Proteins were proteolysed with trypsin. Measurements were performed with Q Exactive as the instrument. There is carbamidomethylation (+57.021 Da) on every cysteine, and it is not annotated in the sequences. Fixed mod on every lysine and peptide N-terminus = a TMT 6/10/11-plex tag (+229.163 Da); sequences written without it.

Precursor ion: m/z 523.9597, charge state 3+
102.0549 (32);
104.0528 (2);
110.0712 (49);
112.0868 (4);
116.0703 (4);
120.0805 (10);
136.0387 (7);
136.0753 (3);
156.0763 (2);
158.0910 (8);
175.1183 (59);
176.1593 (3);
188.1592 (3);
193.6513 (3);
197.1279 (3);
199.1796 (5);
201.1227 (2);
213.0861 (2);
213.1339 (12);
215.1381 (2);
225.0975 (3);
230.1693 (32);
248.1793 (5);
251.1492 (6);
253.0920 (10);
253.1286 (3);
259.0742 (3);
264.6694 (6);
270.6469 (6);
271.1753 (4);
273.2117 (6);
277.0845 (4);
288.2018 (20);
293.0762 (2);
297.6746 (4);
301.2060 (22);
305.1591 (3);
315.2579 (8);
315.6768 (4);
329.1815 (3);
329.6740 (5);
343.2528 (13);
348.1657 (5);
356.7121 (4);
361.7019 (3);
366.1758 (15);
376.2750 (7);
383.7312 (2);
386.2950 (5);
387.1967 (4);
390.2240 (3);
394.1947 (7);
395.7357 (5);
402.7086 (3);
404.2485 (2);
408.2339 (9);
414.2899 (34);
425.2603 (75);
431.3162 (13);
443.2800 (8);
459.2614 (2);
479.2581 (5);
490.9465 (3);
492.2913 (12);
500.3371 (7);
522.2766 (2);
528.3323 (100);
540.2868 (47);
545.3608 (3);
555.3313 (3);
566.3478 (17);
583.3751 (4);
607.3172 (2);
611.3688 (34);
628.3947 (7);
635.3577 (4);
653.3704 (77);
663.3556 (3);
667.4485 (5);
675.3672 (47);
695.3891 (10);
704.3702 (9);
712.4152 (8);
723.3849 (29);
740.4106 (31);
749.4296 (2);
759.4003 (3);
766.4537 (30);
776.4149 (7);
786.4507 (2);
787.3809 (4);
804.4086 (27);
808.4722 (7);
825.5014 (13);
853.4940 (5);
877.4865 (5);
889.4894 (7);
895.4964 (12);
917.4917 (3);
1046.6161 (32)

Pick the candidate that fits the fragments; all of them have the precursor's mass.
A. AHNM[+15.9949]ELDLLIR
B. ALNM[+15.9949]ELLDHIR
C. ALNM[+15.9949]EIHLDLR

ALNM[+15.9949]ELLDHIR, option B.

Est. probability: 99%
Annotated peaks: 102.0549: E immonium, 104.0528: M immonium, 110.0712: H immonium, 112.0868: R-NH3 immonium, 158.0910: y1-NH3, 175.1183: y1, 213.1339: y3^2+, 225.0975: internal DH-CO, 230.1693: intact tag, 251.1492: internal HI, 253.0920: internal DH, 259.0742: internal M[+15.9949]E-H2O, 270.6469: y4^2+, 271.1753: y2-NH3, 273.2117: a1, 277.0845: internal M[+15.9949]E, 288.2018: y2, 301.2060: b1, 366.1758: internal LDH, 383.7312: y6^2+, 386.2950: a2, 408.2339: y3-NH3, 414.2899: b2, 425.2603: y3, 479.2581: internal LLDH, 500.3371: a3, 522.2766: y4-H2O, 528.3323: b3, 540.2868: y4, 611.3688: b4-CH4SO, 635.3577: y5-H2O, 653.3704: y5, 675.3672: b4, 740.4106: b5-CH4SO, 749.4296: y6-NH3, 766.4537: y6, 776.4149: a5, 787.3809: b5-NH3, 804.4086: b5, 853.4940: b6-CH4SO, 877.4865: y7-H2O, 895.4964: y7, 917.4917: b6